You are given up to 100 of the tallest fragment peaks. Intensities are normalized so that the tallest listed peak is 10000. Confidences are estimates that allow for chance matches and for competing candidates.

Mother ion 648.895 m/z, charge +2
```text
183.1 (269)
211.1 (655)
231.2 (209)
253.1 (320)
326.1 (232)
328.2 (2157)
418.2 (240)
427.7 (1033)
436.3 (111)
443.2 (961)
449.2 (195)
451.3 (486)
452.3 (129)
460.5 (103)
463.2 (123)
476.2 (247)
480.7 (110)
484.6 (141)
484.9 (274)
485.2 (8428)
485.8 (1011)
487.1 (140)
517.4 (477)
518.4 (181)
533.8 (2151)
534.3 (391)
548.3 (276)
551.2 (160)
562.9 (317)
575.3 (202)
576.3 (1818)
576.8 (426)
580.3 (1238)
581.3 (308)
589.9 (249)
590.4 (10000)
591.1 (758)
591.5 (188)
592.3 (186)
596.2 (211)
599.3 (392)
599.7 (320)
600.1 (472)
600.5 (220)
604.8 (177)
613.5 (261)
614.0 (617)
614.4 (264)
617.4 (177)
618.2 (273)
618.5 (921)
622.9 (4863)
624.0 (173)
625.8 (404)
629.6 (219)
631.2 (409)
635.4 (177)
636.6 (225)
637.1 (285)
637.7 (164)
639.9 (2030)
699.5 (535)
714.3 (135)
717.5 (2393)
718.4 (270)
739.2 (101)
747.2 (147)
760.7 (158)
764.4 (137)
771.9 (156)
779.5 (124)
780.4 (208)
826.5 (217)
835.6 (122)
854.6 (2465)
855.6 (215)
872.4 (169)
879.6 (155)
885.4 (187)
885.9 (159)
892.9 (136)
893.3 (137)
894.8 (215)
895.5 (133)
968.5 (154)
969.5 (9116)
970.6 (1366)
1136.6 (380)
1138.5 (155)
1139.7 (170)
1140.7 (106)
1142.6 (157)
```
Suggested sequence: [TMTpro]-LVTVHDPIV
Conf.: 99%
Other possibilities: none close
PTMs: a TMTpro tag on the N-terminus
Calculated mass: 1295.7774 Da
Protein's organism: Streptomyces formicae
Precursor neutral mass: 1295.775 Da
Ion assignments:
ion	m/z
a3	590.4
b6	969.5
b6++	485.2
b5	854.6
b4	717.5
y3	328.2
b7++	533.8
prec-H2O++	639.9
b6 M+1	970.6
y5	580.3
b5++	427.7
y4	443.2
b3	618.5
b4-H2O	699.5
b2	517.4
y5 M+1	581.3
b4 M+1	718.4
b1	418.2
b5 M+1	855.6
y2	231.2
y7	780.4
b2 M+1	518.4

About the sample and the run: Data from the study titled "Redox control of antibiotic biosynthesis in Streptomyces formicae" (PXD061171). Origin (species): Streptomyces formicae. Sample conditions: material: whole-cell biomass; medium: SFM agar; time: 5 days growth. Cleavage enzyme: trypsin. Fragmentation by CID; spectra measured on Orbitrap Eclipse. The fragment scans are low resolution (about ±0.5 m/z).